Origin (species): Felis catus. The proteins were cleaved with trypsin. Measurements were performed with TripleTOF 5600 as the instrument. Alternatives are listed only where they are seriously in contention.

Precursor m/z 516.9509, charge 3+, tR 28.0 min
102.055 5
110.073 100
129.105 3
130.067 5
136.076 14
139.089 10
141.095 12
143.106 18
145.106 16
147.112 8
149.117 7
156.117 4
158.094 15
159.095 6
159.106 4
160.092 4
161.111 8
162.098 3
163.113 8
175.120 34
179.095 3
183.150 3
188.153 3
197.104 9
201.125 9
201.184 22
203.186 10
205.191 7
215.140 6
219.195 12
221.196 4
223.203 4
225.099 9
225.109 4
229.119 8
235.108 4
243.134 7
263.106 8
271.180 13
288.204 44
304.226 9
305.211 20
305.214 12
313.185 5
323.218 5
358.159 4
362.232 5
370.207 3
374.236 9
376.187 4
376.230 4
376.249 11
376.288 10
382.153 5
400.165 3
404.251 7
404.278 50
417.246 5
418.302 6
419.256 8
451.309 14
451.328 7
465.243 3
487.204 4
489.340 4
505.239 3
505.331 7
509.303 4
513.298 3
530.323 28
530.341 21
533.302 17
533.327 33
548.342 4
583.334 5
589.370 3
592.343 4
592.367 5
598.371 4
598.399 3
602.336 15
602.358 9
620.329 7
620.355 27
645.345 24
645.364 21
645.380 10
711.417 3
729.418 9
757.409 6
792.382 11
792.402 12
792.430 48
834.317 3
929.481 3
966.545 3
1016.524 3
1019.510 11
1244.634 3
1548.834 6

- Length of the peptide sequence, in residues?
  The peptide has 10 residues.

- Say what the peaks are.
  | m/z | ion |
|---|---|
| 102.055 | E immonium |
| 110.073 | H immonium |
| 158.094 | y1-NH3 |
| 175.120 | y1 |
| 197.104 | internal SH-CO |
| 201.125 | internal DL-CO |
| 215.140 | internal LE-CO |
| 225.099 | internal SH |
| 229.119 | internal DL |
| 243.134 | internal LE |
| 271.180 | y2-NH3 |
| 288.204 | y2 |
| 305.214 | tag ion |
| 358.159 | internal DLE |
| 370.207 | b4-H2O^2 |
| 376.187 | internal FDL |
| 376.288 | a1 |
| 400.165 | internal HFD |
| 404.278 | b1 |
| 417.246 | y3 |
| 465.243 | y7^2 |
| 505.331 | a2 |
| 513.298 | y4-NH3 |
| 530.323 | y4 |
| 533.327 | b2 |
| 592.367 | a3 |
| 602.336 | b3-H2O |
| 620.355 | b3 |
| 645.364 | y5 |
| 729.418 | a4 |
| 757.409 | b4 |
| 792.430 | y6 |
| 929.481 | y7 |
| 1016.524 | y8 |
| 1019.510 | b6 |
| 1548.834 | precursor |

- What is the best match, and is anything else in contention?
  [+304.2054]-VESHFDLELR (90%)

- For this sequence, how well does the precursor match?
  Compared with the calculated m/z (516.9490), the error amounts to +3.7 ppm.